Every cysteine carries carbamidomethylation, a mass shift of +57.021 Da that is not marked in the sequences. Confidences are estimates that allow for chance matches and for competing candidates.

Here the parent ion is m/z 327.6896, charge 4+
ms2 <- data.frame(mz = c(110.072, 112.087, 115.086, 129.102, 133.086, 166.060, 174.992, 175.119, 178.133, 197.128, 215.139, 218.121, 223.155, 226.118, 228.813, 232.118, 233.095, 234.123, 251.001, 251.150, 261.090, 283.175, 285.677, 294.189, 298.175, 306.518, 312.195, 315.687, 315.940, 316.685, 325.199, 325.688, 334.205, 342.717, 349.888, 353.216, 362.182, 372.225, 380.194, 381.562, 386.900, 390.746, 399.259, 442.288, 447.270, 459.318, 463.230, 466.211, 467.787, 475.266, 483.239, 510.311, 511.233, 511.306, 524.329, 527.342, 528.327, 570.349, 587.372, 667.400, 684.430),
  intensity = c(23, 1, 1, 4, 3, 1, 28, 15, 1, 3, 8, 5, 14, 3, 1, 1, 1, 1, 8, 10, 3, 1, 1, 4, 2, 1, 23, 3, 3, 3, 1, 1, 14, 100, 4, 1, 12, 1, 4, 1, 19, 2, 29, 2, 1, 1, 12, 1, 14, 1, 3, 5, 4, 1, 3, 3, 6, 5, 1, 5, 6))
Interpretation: MELHIPQKRR
Confidence in the match: 0.99
Also possible: nothing close
Modifications: none
Precursor mass error: +0.1 ppm
Matched intensity: 71%
Cleavages seen: 7 of 9
From protein: Serine/threonine-protein kinase 35 (STK35, Q8TDR2)
Residues: 486-495
Protein's organism: Homo sapiens
Neutral mass: 1306.729 Da
Residues whose order the peaks leave open: M1-E2, K8-R9
Assignments: imm(H) (110.072), imm(R-NH3) (112.087), y1 (175.119), internal LH-CO (223.155), internal PQ (226.118), y5+++ (228.813), a2 (233.095), internal LH (251.150), b2 (261.090), y4-NH3++ (285.677), y4++ (294.189), y7+++ (312.195), y5-NH3++ (334.205), y5++ (342.717), y8+++ (349.888), internal ELH-H2O (362.182), internal ELH (380.194), y6-NH3++ (390.746), y6++ (399.259), y3-NH3 (442.288), y3 (459.318), y7++ (467.787), a4 (483.239), internal PQKR (510.311), b4 (511.233), y8++ (524.329), y4-NH3 (570.349), y4 (587.372), y5-NH3 (667.400), y5 (684.430)

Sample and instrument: Organism: Homo sapiens. Cleavage enzyme: trypsin. MS/MS fragmentation: HCD.